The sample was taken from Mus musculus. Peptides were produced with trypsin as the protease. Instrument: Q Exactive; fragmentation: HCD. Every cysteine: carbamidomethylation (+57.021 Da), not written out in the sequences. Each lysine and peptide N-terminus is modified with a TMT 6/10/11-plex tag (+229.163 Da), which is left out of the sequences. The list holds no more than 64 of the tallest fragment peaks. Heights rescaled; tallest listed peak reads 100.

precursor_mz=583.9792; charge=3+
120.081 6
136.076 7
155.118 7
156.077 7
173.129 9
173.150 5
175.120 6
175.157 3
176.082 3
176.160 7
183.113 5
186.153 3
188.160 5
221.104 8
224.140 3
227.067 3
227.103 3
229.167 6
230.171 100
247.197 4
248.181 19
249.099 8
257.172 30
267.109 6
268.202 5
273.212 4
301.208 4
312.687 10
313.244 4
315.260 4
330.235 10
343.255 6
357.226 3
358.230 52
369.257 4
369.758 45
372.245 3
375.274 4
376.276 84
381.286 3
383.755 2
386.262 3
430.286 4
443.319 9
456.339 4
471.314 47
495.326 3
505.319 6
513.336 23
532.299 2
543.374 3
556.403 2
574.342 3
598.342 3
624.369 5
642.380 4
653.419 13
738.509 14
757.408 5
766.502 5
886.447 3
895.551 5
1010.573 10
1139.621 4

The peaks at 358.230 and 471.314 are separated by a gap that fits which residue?
The peaks are 113.084 apart, matching leucine or isoleucine (L/I) with residue mass 113.084.

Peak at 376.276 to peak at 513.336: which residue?
Peak-to-peak difference 137.060; matches histidine (H), residue mass 137.059.

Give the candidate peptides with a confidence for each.
QLIS(+79.97)LEDEHK
Chance of being right: 0.99
Also possible: n/a

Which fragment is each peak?
cleaved tag at 230.171, int. EH-H2O at 249.099, y2++ at 257.172, int. EH at 267.109, y3-H2O++ at 312.687, a1 at 330.235, b1 at 358.230, y1 at 376.276, a2 at 443.319, b2 at 471.314, y2-H2O at 495.326, y2 at 513.336, a3 at 556.403, y3-H2O at 624.369, y3 at 642.380, b4-H3PO4 at 653.419, y4 at 757.408, b5-H3PO4 at 766.502, y5 at 886.447, b6-H3PO4 at 895.551, b7-H3PO4 at 1010.573, b8-H3PO4 at 1139.621

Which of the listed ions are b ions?
b1 and b2.

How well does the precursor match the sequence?
The mass error is +2.4 ppm, as the calculated m/z is 583.9778.